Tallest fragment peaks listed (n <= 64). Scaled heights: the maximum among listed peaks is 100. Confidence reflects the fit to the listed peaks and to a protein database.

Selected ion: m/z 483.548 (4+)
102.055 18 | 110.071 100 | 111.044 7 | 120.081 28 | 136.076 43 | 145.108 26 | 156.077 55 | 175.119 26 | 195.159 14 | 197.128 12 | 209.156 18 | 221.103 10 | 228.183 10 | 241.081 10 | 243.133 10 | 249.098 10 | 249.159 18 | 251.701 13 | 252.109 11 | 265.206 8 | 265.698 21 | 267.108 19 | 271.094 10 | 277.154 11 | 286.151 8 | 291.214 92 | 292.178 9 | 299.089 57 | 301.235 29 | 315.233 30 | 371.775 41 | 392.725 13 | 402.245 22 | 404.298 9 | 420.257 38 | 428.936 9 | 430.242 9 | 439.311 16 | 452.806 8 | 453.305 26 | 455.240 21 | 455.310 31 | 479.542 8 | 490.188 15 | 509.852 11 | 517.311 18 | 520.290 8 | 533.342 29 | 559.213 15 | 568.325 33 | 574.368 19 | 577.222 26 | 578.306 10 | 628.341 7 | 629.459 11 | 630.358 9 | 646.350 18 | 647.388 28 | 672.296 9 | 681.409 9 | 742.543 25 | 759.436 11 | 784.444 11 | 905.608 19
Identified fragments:
  102.055 imm E
  110.071 imm H
  136.076 imm Y
  145.108 tag ion
  209.156 b1^2
  243.133 internal-LE
  249.098 internal-EH-18
  249.159 internal-LY-28
  252.109 internal-HN
  265.698 b2^2
  267.108 internal-EH
  277.154 internal-LY
  291.214 y1
  315.233 b3^2
  371.775 b4^2
  392.725 y5^2
  402.245 y2-18
  420.257 y2
  428.936 b8^3
  453.305 b5^2
  509.852 b6^2
  533.342 y3
  574.368 b7^2
  629.459 b3
  630.358 y4-17
  647.388 y4
  742.543 b4
  784.444 y5
  905.608 b5
Peptide call: [+144.1021]-K[+144.1021]LVLYLEHNLEK[+144.1021]
Estimated confidence: near certain, 99%
Other contenders: -
Modified residues: an iTRAQ 4-plex tag on the N-terminus, an iTRAQ 4-plex tag on K1 and an iTRAQ 4-plex tag on K12 | Cleavages seen: 11 of 11 | Protein's organism: Mus musculus | Measured neutral mass: 1930.163 Da

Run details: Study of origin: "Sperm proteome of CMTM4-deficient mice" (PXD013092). Species sampled: Mus musculus. Sample details: material: sperm; itraq mix: Cmtm4 knockout and wild type. Proteins were subjected to digestion with trypsin. Mass spectrometer: Q Exactive.